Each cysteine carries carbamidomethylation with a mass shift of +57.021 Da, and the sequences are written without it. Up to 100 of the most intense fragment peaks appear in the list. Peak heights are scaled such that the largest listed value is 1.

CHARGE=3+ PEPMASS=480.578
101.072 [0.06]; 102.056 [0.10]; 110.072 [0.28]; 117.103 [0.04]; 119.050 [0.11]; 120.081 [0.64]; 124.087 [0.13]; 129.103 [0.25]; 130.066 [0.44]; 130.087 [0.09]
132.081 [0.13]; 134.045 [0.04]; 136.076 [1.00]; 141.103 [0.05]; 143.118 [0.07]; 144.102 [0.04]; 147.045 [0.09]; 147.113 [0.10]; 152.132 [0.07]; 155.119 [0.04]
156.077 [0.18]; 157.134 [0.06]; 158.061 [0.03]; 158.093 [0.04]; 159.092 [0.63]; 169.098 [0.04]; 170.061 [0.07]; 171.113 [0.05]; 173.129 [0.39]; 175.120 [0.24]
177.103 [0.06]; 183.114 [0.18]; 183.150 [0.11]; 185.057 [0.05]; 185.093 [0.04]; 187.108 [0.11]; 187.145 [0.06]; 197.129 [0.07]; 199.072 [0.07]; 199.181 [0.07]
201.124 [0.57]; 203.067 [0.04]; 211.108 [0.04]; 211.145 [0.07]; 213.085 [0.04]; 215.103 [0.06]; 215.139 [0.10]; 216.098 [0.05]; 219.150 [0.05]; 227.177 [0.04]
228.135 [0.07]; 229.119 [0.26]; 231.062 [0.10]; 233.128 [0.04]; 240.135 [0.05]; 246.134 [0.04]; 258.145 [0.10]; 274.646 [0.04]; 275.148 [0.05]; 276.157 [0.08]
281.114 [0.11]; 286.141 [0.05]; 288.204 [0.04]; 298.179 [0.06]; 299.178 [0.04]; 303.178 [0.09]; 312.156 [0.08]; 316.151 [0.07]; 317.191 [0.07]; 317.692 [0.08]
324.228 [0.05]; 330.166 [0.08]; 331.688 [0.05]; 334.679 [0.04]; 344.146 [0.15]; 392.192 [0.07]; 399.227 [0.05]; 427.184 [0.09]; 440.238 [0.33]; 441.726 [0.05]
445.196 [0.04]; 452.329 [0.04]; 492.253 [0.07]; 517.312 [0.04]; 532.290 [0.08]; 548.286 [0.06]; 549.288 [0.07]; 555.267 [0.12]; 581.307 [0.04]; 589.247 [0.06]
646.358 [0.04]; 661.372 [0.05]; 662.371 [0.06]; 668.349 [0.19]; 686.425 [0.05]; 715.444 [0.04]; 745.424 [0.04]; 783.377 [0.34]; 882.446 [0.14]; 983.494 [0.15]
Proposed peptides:
  LDDLTVDLDHQR [near certain]
Bonds covered: 10 of 11
From protein: Myosin-10 (MYH10, P35580)
Location: 1429-1440
Precursor neutral mass: 1438.712 Da
Assigned peaks:
mz,ion
101.072,imm. Q
110.072,imm. H
158.093,y1-NH3
175.120,y1
201.124,a2
211.108,b2-H2O
229.119,b2
303.178,y2
312.156,internal-DLT-H2O
316.151,a3
330.166,internal-DLT
334.679,y5++
344.146,b3
392.192,y6++
440.238,y3
441.726,y7++
445.196,internal-DDLT
492.253,y8++
555.267,y4
668.349,y5
783.377,y6
882.446,y7
983.494,y8

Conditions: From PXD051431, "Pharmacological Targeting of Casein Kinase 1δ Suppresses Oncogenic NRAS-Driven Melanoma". Organism: Homo sapiens. Sample details: strain: SK-MEL-103; material: cells; treatment: bait: FLAG-S-NRAS Q61R; extract: tandem affinity purification (anti-FLAG then S-protein). Protease for the digest: trypsin. Fragmentation by HCD; spectra measured on Q Exactive.